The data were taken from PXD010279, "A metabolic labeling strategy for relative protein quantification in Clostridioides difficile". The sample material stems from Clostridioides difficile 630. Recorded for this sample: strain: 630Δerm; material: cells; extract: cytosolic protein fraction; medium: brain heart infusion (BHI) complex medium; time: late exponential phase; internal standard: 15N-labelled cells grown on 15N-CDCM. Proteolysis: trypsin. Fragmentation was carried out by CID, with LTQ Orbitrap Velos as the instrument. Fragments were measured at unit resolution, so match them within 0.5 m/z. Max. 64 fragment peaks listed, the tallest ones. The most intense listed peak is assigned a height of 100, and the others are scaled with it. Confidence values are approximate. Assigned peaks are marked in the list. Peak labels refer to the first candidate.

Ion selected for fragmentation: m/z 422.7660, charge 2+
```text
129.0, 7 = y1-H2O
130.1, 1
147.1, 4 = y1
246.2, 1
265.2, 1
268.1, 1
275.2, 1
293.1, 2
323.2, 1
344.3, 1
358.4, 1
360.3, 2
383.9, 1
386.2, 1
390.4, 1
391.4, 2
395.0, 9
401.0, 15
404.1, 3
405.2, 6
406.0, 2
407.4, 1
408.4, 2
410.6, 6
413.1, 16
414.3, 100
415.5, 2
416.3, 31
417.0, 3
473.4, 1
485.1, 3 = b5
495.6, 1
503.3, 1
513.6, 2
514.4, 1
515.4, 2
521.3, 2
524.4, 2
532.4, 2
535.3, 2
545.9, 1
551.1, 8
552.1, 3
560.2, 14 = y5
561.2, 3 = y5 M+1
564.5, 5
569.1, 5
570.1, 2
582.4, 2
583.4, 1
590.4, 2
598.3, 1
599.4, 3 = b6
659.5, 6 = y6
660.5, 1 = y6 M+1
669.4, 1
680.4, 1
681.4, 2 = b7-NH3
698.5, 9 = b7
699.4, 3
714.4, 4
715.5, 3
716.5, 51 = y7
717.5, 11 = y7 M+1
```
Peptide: KGVSINVK
Reliability: 0.99
Other possibilities: none close
Modified residues: none
Theoretical neutral mass: 843.5178 Da
Precursor error: -0.4 ppm
Matched intensity: 29%
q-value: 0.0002
Source protein: (R)-2-hydroxy-4-methylpentanoate CoA-transferase (hadA, Q5U921)
Position in protein: 69-76
Species: Clostridioides difficile